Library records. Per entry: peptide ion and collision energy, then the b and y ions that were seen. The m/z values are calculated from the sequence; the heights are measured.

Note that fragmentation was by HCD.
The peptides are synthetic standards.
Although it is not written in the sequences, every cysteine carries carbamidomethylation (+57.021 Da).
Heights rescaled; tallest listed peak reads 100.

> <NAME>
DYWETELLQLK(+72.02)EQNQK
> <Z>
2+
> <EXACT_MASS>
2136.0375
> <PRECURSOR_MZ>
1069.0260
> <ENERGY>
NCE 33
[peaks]
147.113, 29 y1
275.171, 22 y2
279.098, 28 b2
389.214, 56 y3
465.177, 40 b3
517.273, 43 y4
594.219, 36 b4
646.315, 79 y5
695.267, 21 b5
824.310, 10 b6
846.432, 100 y6
937.394, 22 b7
959.516, 81 y7
1087.574, 49 y8
1200.658, 50 y9
1313.742, 34 y10
1442.785, 18 y11
1543.833, 24 y12

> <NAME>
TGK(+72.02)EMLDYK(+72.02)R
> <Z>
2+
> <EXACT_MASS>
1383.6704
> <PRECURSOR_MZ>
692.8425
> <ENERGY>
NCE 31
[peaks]
159.076, 16 b2
175.119, 41 y1
310.141, 1 b5++
359.193, 67 b3
375.235, 12 y2
383.708, 1 y5++
424.197, 1 b7++
488.235, 23 b4
538.298, 40 y3
613.808, 3 y8++
619.276, 8 b5
642.319, 2 y9++
653.325, 54 y4
732.360, 5 b6
766.409, 57 y5
847.387, 1 b7
897.450, 76 y6
1010.450, 2 b8
1026.492, 100 y7
1210.566, 2 b9
1226.609, 8 y8
1283.630, 3 y9

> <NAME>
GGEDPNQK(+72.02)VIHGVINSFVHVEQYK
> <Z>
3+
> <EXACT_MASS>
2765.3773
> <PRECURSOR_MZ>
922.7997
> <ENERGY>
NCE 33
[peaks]
115.050, 28 b2
147.113, 71 y1
244.093, 80 b3
310.176, 35 y2
359.120, 29 b4
402.206, 15 y6++
438.235, 15 y3
567.277, 43 y4
666.346, 61 y5
760.399, 16 y13++
803.405, 100 y6
828.928, 52 y14++
885.470, 21 y15++
902.473, 45 y7
935.005, 22 y16++
997.458, 19 b9
1035.062, 36 y17++
1049.542, 25 y8
1136.573, 20 y9
1156.113, 27 y19++
1204.640, 76 y20++
1250.616, 57 y10
1363.700, 35 y11
1519.790, 42 y13
1656.849, 26 y14

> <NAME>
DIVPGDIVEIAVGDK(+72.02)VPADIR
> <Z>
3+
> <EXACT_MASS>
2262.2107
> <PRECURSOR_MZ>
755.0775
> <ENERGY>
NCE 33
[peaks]
175.119, 8 y1
229.118, 83 b2
286.164, 14 y5++
288.203, 82 y2
328.187, 12 b3
335.698, 1 y6++
403.230, 4 y3
425.239, 1 b4
435.756, 1 y7++
474.267, 4 y4
482.261, 19 b5
571.314, 100 y10++
571.320, 100 y5
597.288, 1 b6
670.388, 24 y6
710.372, 7 b7
797.422, 2 b15++
809.440, 2 b8
870.504, 19 y7
895.483, 6 b17++
938.483, 5 b9
968.523, 2 y18++
985.531, 12 y8
988.515, 1 b19++
1042.553, 57 y9
1051.567, 2 b10
1122.604, 3 b11
1141.621, 24 y10
1212.658, 25 y11
1221.672, 1 b12
1325.742, 10 y12
1454.785, 10 y13
1553.853, 6 y14

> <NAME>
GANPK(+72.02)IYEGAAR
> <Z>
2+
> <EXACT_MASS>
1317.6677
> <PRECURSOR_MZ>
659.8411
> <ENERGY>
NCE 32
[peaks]
129.066, 25 b2
175.119, 28 y1
243.109, 15 b3
246.156, 4 y2
317.193, 1 y3
340.162, 6 b4
374.215, 17 y4
490.264, 4 y8++
503.257, 11 y5
537.267, 1 b10++
538.790, 100 y9++
540.278, 5 b5
595.812, 4 y10++
653.362, 4 b6
666.321, 48 y6
779.405, 49 y7
979.521, 10 y8
1073.526, 1 b10
1076.573, 47 y9
1190.616, 1 y10

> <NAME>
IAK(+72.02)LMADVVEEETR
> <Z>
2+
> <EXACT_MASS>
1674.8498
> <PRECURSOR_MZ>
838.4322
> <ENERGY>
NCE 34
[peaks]
175.119, 34 y1
185.128, 9 b2
276.167, 26 y2
385.245, 100 b3
405.209, 9 y3
498.329, 5 b4
534.252, 16 y4
636.331, 3 b11++
663.294, 12 y5
751.376, 3 b13++
762.363, 25 y6
861.431, 35 y7
976.458, 30 y8
1047.495, 60 y9
1178.536, 83 y10
1291.620, 68 y11
1491.736, 5 y12

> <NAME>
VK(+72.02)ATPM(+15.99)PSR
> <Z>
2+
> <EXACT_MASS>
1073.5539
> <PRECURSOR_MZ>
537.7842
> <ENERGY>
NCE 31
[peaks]
175.119, 9 y1
262.151, 1 y2
285.168, 2 b5++
300.192, 60 b2
302.150, 5 y5++
352.673, 1 y6++
359.204, 14 y3
371.229, 22 b3
472.277, 15 b4
488.250, 19 y8++
506.239, 1 y4
603.292, 51 y5
704.340, 28 y6
716.365, 1 b6
775.377, 100 y7
975.493, 6 y8

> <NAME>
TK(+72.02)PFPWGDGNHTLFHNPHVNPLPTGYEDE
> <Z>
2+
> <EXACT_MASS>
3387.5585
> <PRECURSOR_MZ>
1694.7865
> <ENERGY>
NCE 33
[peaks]
302.171, 41 b2
810.315, 100 y7
1020.452, 25 y9
1134.495, 17 y10
1370.622, 16 y12

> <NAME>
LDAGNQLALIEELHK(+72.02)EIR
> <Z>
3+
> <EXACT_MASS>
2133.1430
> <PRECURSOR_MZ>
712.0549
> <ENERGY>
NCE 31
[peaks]
175.119, 16 y1
229.118, 31 b2
288.203, 16 y2
300.155, 5 b3
309.184, 1 y4++
357.177, 1 b4
377.714, 3 y5++
417.246, 3 y3
434.256, 8 y6++
471.220, 5 b5
498.777, 3 y7++
563.299, 9 y8++
599.278, 6 b6
617.362, 6 y4
619.841, 8 y9++
676.383, 9 y10++
711.901, 25 y11++
712.362, 100 b7
754.421, 10 y5
768.443, 15 y12++
783.400, 2 b8
832.473, 7 y13++
867.505, 10 y6
889.494, 4 y14++
896.484, 1 b9
918.005, 5 y15++
953.523, 5 y16++
996.547, 11 y7
1011.037, 5 y17++
1125.590, 19 y8
1238.674, 13 y9
1351.758, 5 y10
1422.795, 14 y11

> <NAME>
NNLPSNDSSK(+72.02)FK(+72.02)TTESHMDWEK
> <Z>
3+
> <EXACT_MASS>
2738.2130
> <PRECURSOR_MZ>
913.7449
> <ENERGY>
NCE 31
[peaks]
147.113, 8 y1
229.093, 100 b2
276.155, 3 y2
342.177, 36 b3
439.230, 1 b4
462.235, 15 y3
466.700, 1 y7++
565.260, 1 b10++
577.262, 8 y4
632.269, 4 y10++
640.305, 3 b6
708.302, 4 y5
755.332, 1 b7
805.861, 1 y12++
839.900, 1 b14++
842.364, 1 b8
845.361, 5 y6
905.919, 1 y13++
932.393, 6 y7
949.435, 5 y14++
992.951, 4 y15++
1050.465, 2 y16++
1061.436, 3 y8
1107.486, 4 y17++
1129.512, 10 b10
1151.002, 1 y18++
1162.483, 6 y9
1199.529, 30 y19++
1263.531, 13 y10
1276.580, 1 b11
1463.647, 7 y11
1610.716, 4 y12
1984.896, 1 y15

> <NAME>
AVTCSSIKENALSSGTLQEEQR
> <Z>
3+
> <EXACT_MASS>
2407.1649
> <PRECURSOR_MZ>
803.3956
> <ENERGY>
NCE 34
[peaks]
171.113, 11 b2
175.119, 53 y1
272.160, 10 b3
303.178, 8 y2
452.230, 16 y7++
524.257, 42 y9++
545.763, 30 b10++
581.282, 14 b11++
637.824, 5 b12++
681.340, 6 b13++
1047.506, 27 y9
1090.520, 83 b10
1117.534, 6 b21++
1119.537, 39 y20++
1134.539, 8 y10
1161.557, 100 b11
1274.641, 8 b12

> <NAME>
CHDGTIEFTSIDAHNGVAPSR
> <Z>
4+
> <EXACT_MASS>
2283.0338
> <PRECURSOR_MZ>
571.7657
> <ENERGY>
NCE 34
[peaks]
175.119, 70 y1
298.097, 41 b2
359.204, 45 y3
407.163, 12 b7++
413.124, 13 b3
419.220, 41 y8++
430.241, 48 y4
454.738, 37 y9++
512.252, 59 y10++
529.309, 10 y5
531.221, 7 b9++
568.794, 38 y11++
571.193, 60 b5
586.331, 55 y6
612.310, 90 y12++
662.834, 74 y13++
684.277, 47 b6
700.374, 88 y7
736.368, 29 y14++
813.320, 100 b7
837.433, 45 y8
908.470, 22 y9
960.388, 10 b8
1023.497, 44 y10
1136.581, 8 y11

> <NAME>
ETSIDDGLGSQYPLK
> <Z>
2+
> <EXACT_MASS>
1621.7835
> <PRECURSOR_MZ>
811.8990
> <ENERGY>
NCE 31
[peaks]
147.113, 26 y1
231.098, 18 b2
260.197, 12 y2
318.130, 26 b3
357.250, 100 y3
520.313, 31 y4
539.282, 1 y10++
546.241, 2 b5
648.372, 7 y5
661.268, 3 b6
718.289, 1 b7
735.404, 21 y6
792.425, 83 y7
831.373, 1 b8
888.395, 1 b9
905.509, 18 y8
962.531, 40 y9
975.427, 1 b10
1077.557, 34 y10
1192.584, 76 y11
1266.548, 1 b12
1305.668, 10 y12
1392.701, 16 y13

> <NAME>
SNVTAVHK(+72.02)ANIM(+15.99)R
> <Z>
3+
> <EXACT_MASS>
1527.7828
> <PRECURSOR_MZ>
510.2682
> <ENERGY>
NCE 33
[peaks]
175.119, 20 y1
202.082, 100 b2
301.151, 5 b3
322.154, 3 y2
402.198, 1 b4
410.721, 2 y6++
435.238, 4 y3
479.250, 63 y7++
528.785, 20 y8++
549.281, 13 y4
564.303, 31 y9++
614.827, 48 y10++
620.318, 37 y5
664.361, 29 y11++
820.435, 33 y6
957.493, 27 y7
1056.562, 5 y8
1127.599, 1 y9